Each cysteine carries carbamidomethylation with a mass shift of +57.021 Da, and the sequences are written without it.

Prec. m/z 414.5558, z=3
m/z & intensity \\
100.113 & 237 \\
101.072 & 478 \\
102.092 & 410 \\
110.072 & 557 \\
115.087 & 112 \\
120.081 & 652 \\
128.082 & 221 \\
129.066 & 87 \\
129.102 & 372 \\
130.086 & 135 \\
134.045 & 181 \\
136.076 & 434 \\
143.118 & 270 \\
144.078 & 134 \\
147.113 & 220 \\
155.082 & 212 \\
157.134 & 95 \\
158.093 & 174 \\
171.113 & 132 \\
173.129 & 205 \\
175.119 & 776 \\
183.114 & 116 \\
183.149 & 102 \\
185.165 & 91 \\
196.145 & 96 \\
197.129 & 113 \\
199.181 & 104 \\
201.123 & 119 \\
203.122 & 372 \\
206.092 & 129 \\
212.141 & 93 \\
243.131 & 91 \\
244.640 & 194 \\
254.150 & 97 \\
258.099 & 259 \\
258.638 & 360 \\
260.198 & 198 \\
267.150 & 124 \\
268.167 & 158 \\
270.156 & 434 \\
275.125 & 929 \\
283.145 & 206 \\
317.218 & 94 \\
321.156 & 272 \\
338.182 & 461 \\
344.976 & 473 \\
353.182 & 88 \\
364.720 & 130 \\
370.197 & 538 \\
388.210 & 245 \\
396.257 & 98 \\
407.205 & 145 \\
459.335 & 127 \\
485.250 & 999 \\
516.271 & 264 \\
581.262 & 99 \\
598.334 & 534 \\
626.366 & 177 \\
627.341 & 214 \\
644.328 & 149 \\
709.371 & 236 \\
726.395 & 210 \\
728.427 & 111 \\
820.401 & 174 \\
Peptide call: HHLQQLFYR (confidence 99%)
Modifications: none | Calculated mass: 1240.6465 Da | Intensity explained: 51% | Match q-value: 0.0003 | Order taken from the database: none
Assigned peaks: y1 = 175.119 | y2 = 338.182 | y3 = 485.250 | y3^2 = 243.131 | y4 = 598.334 | y5 = 726.395 | b2 = 275.125 | b3 = 388.210 | b4 = 516.271 | b4^2 = 258.638 | b5 = 644.328 | y1-17 = 158.093 | y2-17 = 321.156 | y5-17 = 709.371 | b3-18 = 370.197 | Q immonium = 101.072 | H immonium = 110.072 | F immonium = 120.081 | Y immonium = 136.076

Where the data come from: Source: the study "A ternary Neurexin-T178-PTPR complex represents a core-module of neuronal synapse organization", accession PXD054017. The study covers Mus musculus and Rattus norvegicus. Proteins were cut into peptides with trypsin.